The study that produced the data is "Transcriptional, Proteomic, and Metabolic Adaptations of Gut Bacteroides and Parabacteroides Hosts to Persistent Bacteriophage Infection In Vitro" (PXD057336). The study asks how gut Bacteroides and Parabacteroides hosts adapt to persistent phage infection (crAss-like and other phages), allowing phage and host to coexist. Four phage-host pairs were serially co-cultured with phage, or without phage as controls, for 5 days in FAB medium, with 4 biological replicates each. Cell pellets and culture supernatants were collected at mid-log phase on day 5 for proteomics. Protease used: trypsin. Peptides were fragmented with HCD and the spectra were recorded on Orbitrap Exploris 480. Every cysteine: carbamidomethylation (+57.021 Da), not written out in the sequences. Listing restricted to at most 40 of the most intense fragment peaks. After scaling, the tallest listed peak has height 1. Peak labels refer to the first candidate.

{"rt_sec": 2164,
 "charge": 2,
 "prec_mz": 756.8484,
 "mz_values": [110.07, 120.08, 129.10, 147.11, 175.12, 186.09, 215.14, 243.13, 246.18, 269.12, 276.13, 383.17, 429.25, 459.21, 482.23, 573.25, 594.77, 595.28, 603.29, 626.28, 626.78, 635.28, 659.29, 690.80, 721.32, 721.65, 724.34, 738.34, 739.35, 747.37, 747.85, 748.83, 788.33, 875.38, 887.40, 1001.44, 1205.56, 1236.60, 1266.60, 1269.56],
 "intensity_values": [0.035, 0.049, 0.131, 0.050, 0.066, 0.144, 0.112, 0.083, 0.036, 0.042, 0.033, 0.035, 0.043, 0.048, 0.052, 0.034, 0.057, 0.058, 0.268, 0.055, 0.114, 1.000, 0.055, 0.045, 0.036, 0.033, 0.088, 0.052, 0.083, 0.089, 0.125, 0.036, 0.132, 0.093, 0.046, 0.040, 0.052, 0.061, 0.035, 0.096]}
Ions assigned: {"175.12": "y1", "459.21": "y3", "659.29": "y5", "788.33": "y6", "887.40": "y7", "1001.44": "y8", "1269.56": "y11", "635.28": "y11^2", "243.13": "b2", "724.34": "y6-64", "1205.56": "y11-64", "603.29": "y11-64^2", "626.28": "y11-18^2", "626.78": "y11-17^2", "690.80": "y12-18^2", "215.14": "a2", "269.12": "internal-PGN", "383.17": "internal-PGNN", "482.23": "internal-PGNNV", "110.07": "imm(H)"}
Sequences that fit: {"IEPGNNVEEAHM(+15.99)R isolated at M+1": "90%"}
Molecular formula: C61H98N20O23S
Calculated mass: 1510.6834 Da
Intensity explained: 66%
Bond coverage: 7 of 12
Neutral mass: 1511.682 Da (M+1 peak)